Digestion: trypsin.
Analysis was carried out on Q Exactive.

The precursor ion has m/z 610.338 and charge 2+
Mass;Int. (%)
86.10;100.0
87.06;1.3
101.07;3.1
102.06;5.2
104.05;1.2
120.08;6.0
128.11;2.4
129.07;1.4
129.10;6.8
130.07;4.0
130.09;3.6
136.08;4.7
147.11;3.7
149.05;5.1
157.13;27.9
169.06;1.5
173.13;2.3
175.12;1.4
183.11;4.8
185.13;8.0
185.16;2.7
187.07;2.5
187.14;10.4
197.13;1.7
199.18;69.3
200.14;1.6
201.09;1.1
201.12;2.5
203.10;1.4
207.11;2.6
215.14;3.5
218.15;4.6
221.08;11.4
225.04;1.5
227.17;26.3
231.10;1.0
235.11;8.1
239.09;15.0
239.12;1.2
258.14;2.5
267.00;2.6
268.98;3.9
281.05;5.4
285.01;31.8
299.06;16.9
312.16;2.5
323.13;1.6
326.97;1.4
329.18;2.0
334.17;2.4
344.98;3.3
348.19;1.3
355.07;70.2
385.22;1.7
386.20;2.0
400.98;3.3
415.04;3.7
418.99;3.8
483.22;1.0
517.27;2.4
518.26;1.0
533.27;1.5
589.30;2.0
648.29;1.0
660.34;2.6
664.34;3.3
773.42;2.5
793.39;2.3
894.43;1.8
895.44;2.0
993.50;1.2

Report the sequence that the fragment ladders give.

A neutral mass of 1218.661 Da follows from the precursor at m/z 610.338 with charge 2+.

y ions, from the C-terminus, starting at water plus a proton (19.018):
y1 147.11: +128.09 = K
y 517.27: +370.16 = an open gap
y 664.34: +147.07 = F
y 793.39: +129.05 = E
y 894.43: +101.04 = T
y 993.50: +99.07 = V
From the final y ion to the full peptide (MH+): 226.17 = a mass that would fit L/I + L/I

Combined: {226.17}VTEF{370.16}K. These steps give only the mass of each gap.

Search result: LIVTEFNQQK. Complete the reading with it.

226.17 = LI (calculated 226.168)
370.16 = NQQ (calculated 370.160)
Peptide mass: 1218.661 Da (calculated).

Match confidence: 99%
Peak labels: imm(L/I) = 86.10 | imm(N) = 87.06 | imm(Q) = 101.07 | imm(E) = 102.06 | imm(F) = 120.08 | y1-H2O = 129.10 | y1-NH3 = 130.09 | y1 = 147.11 | int. VT-CO = 173.13 | int. VT-H2O = 183.11 | a2 = 199.18 | int. VT = 201.12 | int. TE-CO = 203.10 | b2 = 227.17 | int. TE = 231.10 | y2-NH3 = 258.14 | y3-H2O = 385.22 | y3-NH3 = 386.20 | y4 = 517.27 | y5 = 664.34 | y6 = 793.39 | y7 = 894.43 | y8 = 993.50